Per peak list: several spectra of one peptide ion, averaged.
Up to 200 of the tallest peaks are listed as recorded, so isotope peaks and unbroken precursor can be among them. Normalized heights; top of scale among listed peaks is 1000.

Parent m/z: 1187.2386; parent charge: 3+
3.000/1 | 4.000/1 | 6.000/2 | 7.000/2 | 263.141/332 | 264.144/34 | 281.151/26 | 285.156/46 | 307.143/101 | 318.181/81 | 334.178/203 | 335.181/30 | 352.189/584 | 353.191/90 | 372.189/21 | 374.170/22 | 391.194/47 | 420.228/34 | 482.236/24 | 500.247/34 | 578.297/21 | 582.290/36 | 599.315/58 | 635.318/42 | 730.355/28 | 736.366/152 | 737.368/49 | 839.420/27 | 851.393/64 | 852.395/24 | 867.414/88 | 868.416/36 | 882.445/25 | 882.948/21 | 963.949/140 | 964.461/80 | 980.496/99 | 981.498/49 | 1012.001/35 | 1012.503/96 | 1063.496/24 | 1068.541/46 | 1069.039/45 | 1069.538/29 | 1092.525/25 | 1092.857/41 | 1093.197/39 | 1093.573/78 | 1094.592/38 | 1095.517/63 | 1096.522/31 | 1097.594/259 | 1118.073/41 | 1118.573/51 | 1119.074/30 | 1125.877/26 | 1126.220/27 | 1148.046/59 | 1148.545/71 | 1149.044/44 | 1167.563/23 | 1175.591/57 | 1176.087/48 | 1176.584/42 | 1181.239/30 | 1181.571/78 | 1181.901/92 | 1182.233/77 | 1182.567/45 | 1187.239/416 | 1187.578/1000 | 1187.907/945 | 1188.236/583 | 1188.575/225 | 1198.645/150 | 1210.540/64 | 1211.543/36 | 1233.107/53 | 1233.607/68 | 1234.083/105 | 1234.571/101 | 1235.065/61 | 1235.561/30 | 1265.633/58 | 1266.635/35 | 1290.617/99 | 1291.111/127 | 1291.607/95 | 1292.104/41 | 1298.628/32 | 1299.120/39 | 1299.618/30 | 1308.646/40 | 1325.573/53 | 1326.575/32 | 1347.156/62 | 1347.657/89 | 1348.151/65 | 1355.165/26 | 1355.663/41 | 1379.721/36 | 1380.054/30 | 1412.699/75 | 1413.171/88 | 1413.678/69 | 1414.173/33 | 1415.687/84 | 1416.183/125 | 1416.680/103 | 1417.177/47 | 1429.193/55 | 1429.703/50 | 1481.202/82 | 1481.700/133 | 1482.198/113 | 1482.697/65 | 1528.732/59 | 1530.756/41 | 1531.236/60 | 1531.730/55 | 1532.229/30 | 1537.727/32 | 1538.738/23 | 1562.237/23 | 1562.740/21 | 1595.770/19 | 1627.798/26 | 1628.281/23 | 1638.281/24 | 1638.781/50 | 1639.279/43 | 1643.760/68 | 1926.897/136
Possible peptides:
* ANVSQVMHIIGDVAGRDC(cam)VLVDDMIDTGGTLC(cam)K (99%)
Elemental formula: C147H247N43O51S4; Theoretical neutral mass: 3558.6939 Da; Explained intensity: 65%; Backbone bonds with an ion: 21 of 32; From protein: Ribose-phosphate pyrophosphokinase (prs, P0A717); Residues the ladder does not order: A1-V3, I10-D12, V13-D17, C18-V19, G29-T30, C32-K33
Explained peaks: y2 +C(cam)K 307.143; y3 +L 420.228; y5 +GT 578.297; y6 +G 635.318; y7 +T 736.366; y8 +D 851.393; y10 +MI 1095.517; y11 +D 1210.540; y12 +D 1325.573; y14 +LV 1537.727; y21^2 1148.046; y24^2 +IGD 1290.617; y25^2 +I 1347.156; y26^2 +H 1415.687; y27^2 +M 1481.202; y30^2 +SQV 1638.281; y30^3 1092.525; b3 +ANV 285.156; b4 +S 372.189; b5 +Q 500.247; b6 +V 599.315; b7 +M 730.355; b8 +H 867.414; b9 +I 980.496; b12 +IGD 1265.633; b17^2 882.445; b19^2 +C(cam)V 1012.001; b20^2 +L 1068.541; b21^2 +V 1118.073; b22^2 +D 1175.591; b23^2 +D 1233.107; b24^2 +M 1298.628; b25^2 +I 1355.165; b5-H2O 482.236; b6-NH3 582.290; b30-NH3^2 1562.237; a8 839.420; p-H2O^3 1181.239; p-NH3^3 1181.571; p^3 1187.239; y7 iso1 737.368; y8 iso1 852.395; b8 iso1 868.416; b17^2 iso1 882.948; b9 iso1 981.498; b20^2 iso1 1069.039; b20^2 iso2 1069.538; y30^3 iso1 1092.857; y30^3 iso2 1093.197; y10 iso1 1096.522; b21^2 iso1 1118.573; b21^2 iso2 1119.074; y21^2 iso1 1148.545; y21^2 iso2 1149.044; b22^2 iso1 1176.087; b22^2 iso2 1176.584; p-NH3^3 iso1 1181.901; p-NH3^3 iso2 1182.233; p-NH3^3 iso3 1182.567; p^3 iso1 1187.578; p^3 iso2 1187.907; p^3 iso3 1188.236; y11 iso1 1211.543; b23^2 iso1 1233.607; b12 iso1 1266.635; y24^2 iso1 1291.111; y24^2 iso2 1291.607; y24^2 iso3 1292.104; b24^2 iso1 1299.120; b24^2 iso2 1299.618; y12 iso1 1326.575; y25^2 iso1 1347.657; y25^2 iso2 1348.151; b25^2 iso1 1355.663; y26^2 iso1 1416.183; y26^2 iso2 1416.680; y26^2 iso3 1417.177; y27^2 iso1 1481.700; y27^2 iso2 1482.198; y27^2 iso3 1482.697; y14 iso1 1538.738; b30-NH3^2 iso1 1562.740; y30^2 iso1 1638.781; y30^2 iso2 1639.279

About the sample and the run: Organism of origin: Escherichia coli. Ions fragmented via HCD.